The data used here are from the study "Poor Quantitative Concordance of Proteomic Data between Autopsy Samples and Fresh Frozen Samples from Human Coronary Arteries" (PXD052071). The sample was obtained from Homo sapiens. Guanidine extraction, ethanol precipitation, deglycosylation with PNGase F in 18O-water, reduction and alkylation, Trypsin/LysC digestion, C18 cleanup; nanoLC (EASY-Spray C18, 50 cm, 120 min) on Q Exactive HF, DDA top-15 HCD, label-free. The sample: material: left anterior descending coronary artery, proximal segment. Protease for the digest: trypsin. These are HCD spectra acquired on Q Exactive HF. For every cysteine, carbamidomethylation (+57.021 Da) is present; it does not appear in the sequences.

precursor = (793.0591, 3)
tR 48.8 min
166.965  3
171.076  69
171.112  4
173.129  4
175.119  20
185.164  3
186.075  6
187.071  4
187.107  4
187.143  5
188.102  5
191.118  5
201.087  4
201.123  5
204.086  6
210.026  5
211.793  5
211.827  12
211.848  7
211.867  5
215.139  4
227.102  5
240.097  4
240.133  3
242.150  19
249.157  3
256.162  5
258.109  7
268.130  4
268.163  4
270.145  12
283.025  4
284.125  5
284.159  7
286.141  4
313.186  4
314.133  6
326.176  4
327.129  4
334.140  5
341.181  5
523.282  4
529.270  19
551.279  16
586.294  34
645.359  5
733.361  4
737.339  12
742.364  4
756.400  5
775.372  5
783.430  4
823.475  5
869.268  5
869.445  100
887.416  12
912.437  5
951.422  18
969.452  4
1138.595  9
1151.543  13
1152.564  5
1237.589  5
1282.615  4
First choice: no reliable match